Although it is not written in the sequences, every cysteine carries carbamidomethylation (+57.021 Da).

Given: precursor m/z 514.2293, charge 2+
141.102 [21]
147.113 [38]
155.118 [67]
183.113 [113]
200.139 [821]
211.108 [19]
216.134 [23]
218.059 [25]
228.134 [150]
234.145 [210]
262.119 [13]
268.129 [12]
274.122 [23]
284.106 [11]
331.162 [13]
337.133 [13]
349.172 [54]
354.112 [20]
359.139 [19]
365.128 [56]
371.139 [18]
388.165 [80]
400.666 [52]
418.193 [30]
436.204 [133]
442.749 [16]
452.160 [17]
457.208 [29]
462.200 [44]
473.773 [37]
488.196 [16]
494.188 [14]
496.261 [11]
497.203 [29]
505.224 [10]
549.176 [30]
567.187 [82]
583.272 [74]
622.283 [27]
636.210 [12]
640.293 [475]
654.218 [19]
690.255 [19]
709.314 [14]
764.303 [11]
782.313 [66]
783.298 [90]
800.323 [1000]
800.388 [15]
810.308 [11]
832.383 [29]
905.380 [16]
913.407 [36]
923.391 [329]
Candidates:
1. NLCGFSDSK (secure, 99%)
Mods: only the fixed ones
Formula: C42H66N12O16S
Precursor mass error: +0.0 ppm
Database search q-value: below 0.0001
Measured neutral mass: 1026.444 Da
Order not shown by the fragments: none
Peaks accounted for:
mz,ion
147.11,y1
200.14,a2
211.11,b2-NH3
216.13,y2-H2O
218.06,int CG
228.13,b2
234.15,y2
274.12,int LC
331.16,y3-H2O
349.17,y3
365.13,int CGF
371.14,b3-NH3
388.17,b3
400.67,y7²⁺
418.19,y4-H2O
436.20,y4
452.16,int CGFS
457.21,y8²⁺
505.22,parent-H2O²⁺
583.27,y5
622.28,y6-H2O
640.29,y6
782.31,y7-H2O
783.30,y7-NH3
800.32,y7
913.41,y8

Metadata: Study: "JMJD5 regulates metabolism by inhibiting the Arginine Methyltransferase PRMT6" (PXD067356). Species in the dataset: Homo sapiens and Mus musculus. Conditions of this sample: genotype: JMJD5 wild type. Digest: trypsin. Acquisition: HCD on Orbitrap Fusion Lumos.